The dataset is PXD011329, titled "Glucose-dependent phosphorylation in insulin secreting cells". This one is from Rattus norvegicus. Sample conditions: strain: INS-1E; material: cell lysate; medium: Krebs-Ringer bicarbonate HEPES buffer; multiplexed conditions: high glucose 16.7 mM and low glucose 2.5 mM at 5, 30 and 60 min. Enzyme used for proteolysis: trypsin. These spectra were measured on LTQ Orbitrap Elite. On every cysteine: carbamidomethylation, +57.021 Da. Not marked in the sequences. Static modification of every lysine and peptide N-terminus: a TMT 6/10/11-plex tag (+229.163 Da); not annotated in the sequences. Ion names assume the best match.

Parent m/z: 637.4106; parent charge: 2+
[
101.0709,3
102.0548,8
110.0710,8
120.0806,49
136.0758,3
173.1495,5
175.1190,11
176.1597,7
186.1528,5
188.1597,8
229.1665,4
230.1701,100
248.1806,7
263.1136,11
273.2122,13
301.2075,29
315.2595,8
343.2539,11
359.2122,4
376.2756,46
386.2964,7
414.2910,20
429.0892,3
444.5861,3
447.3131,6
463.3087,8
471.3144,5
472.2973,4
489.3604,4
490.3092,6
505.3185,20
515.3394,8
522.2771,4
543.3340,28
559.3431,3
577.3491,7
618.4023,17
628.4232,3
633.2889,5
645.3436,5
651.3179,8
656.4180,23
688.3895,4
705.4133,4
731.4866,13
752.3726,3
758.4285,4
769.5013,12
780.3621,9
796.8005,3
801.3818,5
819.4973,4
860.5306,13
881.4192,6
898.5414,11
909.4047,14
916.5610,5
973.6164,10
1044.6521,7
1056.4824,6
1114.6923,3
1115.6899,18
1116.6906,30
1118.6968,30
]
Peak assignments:
- 376.2756: y1 +K
- 505.3185: y2 +E
- 618.4023: y3 +L
- 731.4866: y4 +L
- 860.5306: y5 +E
- 973.6164: y6 +I
- 301.2075: b1 +A
- 414.2910: b2 +I
- 543.3340: b3 +E
- 656.4180: b4 +L
- 769.5013: b5 +L
- 898.5414: b6 +E
- 273.2122: a1
- 386.2964: a2
- 515.3394: a3
- 628.4232: a4
- 102.0548: E immonium
- 230.1701: whole tag
Hits:
- AIELLEK (0.98)
Molecular formula: C53[13C]8H106N10[15N]2O16
Precursor error: +0.6 ppm
Cleavages seen: 6 of 6
Observed mass: 1272.807 Da
Residues whose order the peaks leave open: none